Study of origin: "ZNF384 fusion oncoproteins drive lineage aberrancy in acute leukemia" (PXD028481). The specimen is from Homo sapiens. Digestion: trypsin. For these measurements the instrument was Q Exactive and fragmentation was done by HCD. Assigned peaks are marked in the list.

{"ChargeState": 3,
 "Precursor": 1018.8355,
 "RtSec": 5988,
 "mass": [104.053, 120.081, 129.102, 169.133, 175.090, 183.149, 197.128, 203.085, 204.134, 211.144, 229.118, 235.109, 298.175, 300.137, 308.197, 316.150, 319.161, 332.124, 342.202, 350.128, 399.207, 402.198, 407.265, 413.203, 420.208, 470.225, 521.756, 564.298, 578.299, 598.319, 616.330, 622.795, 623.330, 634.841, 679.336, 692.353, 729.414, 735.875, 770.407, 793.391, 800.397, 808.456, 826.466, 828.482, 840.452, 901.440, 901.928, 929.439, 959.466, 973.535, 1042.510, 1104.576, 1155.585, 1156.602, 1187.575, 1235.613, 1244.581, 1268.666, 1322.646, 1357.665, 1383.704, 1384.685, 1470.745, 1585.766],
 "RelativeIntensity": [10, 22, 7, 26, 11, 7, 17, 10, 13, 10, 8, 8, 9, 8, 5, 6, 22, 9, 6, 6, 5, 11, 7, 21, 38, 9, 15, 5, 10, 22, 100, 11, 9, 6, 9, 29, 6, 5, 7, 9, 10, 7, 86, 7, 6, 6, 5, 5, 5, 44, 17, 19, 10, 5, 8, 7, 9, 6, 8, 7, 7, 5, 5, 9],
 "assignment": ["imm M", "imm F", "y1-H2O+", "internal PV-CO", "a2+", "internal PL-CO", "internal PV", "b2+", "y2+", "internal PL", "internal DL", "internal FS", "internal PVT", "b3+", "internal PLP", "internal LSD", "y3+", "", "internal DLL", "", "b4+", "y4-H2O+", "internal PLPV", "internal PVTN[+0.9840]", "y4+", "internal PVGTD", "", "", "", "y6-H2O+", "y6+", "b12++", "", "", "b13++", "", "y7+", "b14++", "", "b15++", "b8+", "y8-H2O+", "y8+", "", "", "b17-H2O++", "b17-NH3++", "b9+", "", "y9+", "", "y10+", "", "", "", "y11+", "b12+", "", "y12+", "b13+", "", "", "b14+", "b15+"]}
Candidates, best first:
1. MAPVGTDKELSDLLDFSMMFPLPVTN[+0.9840]GK [0.99]
Theoretical neutral mass: 3053.4800 Da
Backbone bonds with an ion: 19 of 27
Protein: Transcription factor E2-alpha (TCF3, P15923)
Organism: Homo sapiens
Neutral mass: 3053.485 Da
Stretches of unproven order: M1-A2, G5-K8, L10-D12, P23-V24, G27-K28